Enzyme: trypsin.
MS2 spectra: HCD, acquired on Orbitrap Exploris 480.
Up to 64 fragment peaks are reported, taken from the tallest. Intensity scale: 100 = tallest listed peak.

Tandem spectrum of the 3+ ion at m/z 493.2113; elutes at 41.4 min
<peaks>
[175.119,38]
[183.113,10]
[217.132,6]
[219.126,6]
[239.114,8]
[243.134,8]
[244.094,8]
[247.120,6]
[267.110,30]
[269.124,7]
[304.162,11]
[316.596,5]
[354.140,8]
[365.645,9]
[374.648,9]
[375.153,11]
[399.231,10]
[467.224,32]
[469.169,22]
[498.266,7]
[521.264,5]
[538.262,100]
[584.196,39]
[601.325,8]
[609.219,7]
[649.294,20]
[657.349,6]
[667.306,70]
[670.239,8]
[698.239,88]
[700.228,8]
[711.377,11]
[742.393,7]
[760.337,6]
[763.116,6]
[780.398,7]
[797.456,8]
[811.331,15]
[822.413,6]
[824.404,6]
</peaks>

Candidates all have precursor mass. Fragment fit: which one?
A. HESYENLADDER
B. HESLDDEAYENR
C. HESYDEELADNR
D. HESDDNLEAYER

D. Per candidate, the matched b and y ions number 4 for A, 4 for B, 3 for C and 12 for D.

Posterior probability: 0.99
What each peak is:
| m/z | ion |
|---|---|
| 175.119 | y1 |
| 239.114 | a2 |
| 243.134 | internal LE |
| 267.110 | b2 |
| 304.162 | y2 |
| 354.140 | b3 |
| 467.224 | y3 |
| 469.169 | b4 |
| 538.262 | y4 |
| 584.196 | b5 |
| 649.294 | y5-18 |
| 667.306 | y5 |
| 670.239 | a6 |
| 698.239 | b6 |
| 780.398 | y6 |
| 811.331 | b7 |